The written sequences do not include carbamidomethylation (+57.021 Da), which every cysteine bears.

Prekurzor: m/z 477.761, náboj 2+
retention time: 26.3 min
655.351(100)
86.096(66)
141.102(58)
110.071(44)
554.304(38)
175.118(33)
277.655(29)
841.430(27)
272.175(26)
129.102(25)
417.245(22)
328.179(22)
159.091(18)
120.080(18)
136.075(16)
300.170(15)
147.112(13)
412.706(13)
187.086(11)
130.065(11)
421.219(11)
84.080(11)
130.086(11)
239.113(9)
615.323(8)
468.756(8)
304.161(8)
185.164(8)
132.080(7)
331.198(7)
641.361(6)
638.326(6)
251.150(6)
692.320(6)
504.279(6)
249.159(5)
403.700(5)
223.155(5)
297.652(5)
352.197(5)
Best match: LWTHLER
Certainty: 99%
Monoisotopic mass: 953.5083 Da | Share of listed intensity explained: 68% | Species: Prevotella intermedia | Order not shown by the fragments: none
Interpreted peaks:
| m/z | ion |
|---|---|
| 86.10 | imm(L/I) |
| 110.07 | imm(H) |
| 159.09 | imm(W) |
| 175.12 | y1+ |
| 223.16 | int HL-CO |
| 239.11 | int TH |
| 251.15 | int HL |
| 272.18 | a2+ |
| 277.66 | y4++ |
| 300.17 | b2+ |
| 304.16 | y2+ |
| 328.18 | y5++ |
| 352.20 | int THL |
| 412.71 | y6-NH3++ |
| 417.25 | y3+ |
| 421.22 | y6++ |
| 468.76 | precursor-H2O++ |
| 554.30 | y4+ |
| 638.33 | y5-NH3+ |
| 655.35 | y5+ |
| 841.43 | y6+ |

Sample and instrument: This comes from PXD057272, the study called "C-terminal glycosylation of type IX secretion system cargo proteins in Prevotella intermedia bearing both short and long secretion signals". Sampled organism(s): Prevotella intermedia ATCC 25611 = DSM 20706. Experimental condition: strain: ATCC 25611; medium: brain-heart infusion and tryptic soy broth with hemin, vitamin K and cysteine; time: 24 h growth. The digesting enzyme was trypsin. Measured on Orbitrap Fusion Lumos.